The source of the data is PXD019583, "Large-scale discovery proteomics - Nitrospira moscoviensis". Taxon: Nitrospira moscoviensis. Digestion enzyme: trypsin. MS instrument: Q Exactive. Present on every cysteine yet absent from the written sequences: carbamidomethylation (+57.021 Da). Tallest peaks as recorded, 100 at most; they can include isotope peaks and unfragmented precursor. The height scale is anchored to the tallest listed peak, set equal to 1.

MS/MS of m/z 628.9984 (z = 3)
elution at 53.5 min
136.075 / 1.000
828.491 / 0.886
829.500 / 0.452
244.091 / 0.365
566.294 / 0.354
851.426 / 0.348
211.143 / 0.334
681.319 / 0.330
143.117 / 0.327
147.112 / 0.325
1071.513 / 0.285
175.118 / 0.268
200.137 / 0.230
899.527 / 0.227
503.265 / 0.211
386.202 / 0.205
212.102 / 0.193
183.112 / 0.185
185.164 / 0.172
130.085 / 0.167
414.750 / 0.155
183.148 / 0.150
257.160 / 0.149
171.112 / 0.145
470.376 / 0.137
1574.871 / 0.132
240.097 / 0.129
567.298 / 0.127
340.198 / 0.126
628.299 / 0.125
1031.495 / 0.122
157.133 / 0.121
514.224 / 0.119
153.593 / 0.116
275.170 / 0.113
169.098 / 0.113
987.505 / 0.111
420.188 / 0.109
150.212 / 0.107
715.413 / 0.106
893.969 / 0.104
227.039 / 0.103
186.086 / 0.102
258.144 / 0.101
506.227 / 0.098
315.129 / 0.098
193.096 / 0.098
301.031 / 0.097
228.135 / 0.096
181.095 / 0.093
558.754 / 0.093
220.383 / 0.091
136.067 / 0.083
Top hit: IPNKYVVGYGLDYQQK
How sure: 99%
Modifications: none | Molecular formula: C88H133N21O25 | Monoisotopic mass: 1883.9781 Da | Matched intensity: 41% | Bonds covered: 8 of 15 | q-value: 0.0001 | Source protein: Hypoxanthine phosphoribosyltransferase (hpt, A0A0K2GBF0) | Precursor neutral mass: 1883.973 Da
Annotated peaks: 147.11 y1 | 275.17 y2 | 566.29 y4 | 681.32 y5 | 851.43 y7 | 1071.51 y9 | 211.14 b2 | 715.41 b6 | 130.09 y1-NH3 | 257.16 y2-H2O | 258.14 y2-NH3 | 386.20 y3-NH3 | 183.15 a2 | 340.20 int PNK | 420.19 int YQQ | 136.08 imm(Y) | 567.30 y4 iso1